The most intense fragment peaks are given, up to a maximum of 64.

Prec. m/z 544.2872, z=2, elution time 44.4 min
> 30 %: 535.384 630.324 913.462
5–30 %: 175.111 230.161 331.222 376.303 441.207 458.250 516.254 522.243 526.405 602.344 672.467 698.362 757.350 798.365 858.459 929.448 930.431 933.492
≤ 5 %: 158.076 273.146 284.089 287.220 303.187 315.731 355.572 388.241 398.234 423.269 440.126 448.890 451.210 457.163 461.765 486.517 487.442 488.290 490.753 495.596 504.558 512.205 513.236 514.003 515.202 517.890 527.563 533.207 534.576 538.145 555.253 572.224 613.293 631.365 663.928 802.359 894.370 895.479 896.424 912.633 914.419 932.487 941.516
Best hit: [TMT6plex]-TGQNPADR (prob. 0.95)
PTMs: a TMT 6/10/11-plex tag on the N-terminus
Calculated mass: 1086.5621 Da
Precursor error: -2.0 ppm
Cleavages seen: 4 of 7
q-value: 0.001
Protein: ATP-binding cassette, subfamily A (ABC1), member 8a (Abca8a, D3ZCF8)
Protein's organism: Rattus norvegicus
Termini: one end was not made by the enzyme
Fragment ions: 331.22 = b(1), 388.24 = b(2), 441.21 = y(4)-NH3, 458.25 = y(4), 488.29 = a(3), 555.25 = y(5)-NH3, 602.34 = a(4), 613.29 = b(4)-NH3, 630.32 = b(4), 757.35 = y(7), 895.48 = b(7)-H2O, 896.42 = b(7)-NH3, 913.46 = b(7)

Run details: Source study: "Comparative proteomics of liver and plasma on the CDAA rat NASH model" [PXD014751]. The biological source of the sample is Rattus norvegicus. Experimental condition: strain: Han Wistar (RjHan:WI); time: 12 weeks on diet; diet: CDAA and CSAA animals mixed in one TMT plex. Proteolysis: trypsin. The instrument was Orbitrap Fusion Lumos, and the fragmentation method was CID.